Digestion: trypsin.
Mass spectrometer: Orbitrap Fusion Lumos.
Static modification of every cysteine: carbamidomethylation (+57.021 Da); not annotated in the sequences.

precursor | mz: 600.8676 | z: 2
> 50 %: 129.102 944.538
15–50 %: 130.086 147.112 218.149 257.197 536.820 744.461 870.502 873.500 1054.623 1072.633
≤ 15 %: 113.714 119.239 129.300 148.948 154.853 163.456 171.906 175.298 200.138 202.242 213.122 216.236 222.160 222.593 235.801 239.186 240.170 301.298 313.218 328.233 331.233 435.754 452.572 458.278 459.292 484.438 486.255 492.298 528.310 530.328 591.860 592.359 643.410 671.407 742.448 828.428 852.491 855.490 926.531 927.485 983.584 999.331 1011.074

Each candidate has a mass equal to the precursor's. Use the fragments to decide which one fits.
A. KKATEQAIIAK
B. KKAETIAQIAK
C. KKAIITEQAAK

B, i.e. KKAETIAQIAK. In terms of matched b and y ions, the counts are 15 for A, 20 for B and 11 for C.

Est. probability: 0.99
Peak identities: 944.538 y(9), 129.102 y(1)-H2O, 218.149 y(2), 1072.633 y(10), 536.820 y(10) 2+, 873.500 y(8), 257.197 b(2), 147.112 y(1), 870.502 b(8), 744.461 y(7), 130.086 y(1)-NH3, 1054.623 b(10), 200.138 y(2)-H2O, 592.359 parent-NH3 2+, 983.584 b(9), 742.448 b(7), 435.754 b(8) 2+, 530.328 y(5), 492.298 b(9) 2+, 855.490 y(8)-H2O, 331.233 y(3), 671.407 b(6), 591.860 parent-H2O 2+, 852.491 b(8)-H2O, 459.292 y(4), 643.410 y(6), 926.531 y(9)-H2O, 528.310 y(10)-NH3 2+, 240.170 b(2)-NH3, 328.233 b(3), 239.186 b(2)-H2O